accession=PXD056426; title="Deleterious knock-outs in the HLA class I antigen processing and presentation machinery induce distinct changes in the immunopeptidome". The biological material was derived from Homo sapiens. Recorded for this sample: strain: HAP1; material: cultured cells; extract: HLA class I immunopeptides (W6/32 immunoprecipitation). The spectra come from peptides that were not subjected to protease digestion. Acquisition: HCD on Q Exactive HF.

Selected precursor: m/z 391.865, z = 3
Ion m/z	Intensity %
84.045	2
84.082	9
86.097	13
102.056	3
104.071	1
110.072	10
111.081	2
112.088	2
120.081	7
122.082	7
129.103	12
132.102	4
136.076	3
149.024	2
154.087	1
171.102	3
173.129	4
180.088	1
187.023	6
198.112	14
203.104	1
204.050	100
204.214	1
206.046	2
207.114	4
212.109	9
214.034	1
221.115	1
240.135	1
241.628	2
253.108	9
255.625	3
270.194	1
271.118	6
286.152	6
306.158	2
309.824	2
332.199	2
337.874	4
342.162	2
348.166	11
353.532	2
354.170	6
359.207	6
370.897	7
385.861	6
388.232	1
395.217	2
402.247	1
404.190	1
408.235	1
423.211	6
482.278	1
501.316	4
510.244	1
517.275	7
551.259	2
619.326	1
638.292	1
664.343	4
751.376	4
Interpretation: REHSFNRDL
Chance of being right: 0.99
Modified residues: none | Monoisotopic mass: 1172.5687 Da | Intensity explained: 26% | Cleavages seen: 5 of 8 | Protein: Arfaptin-1 (ARFIP1, P53367) | Precursor neutral mass: 1172.573 Da | Stretches of unproven order: R1-E2, N6-D8
Fragment assignments: {"y1 +L": 132.102, "y4 +NRD": 517.275, "y5 +F": 664.343, "y6 +S": 751.376, "b2 +RE": 286.152, "b3 +H": 423.211, "b3++": 212.109, "b4 +S": 510.244, "b4++": 255.625, "b3-H2O++": 203.104, "a3": 395.217, "precursor-H2O+++": 385.861, "imm E-H2O": 84.045, "imm L/I": 86.097, "imm E": 102.056, "imm H": 110.072, "imm R-NH3": 112.088, "imm F": 120.081}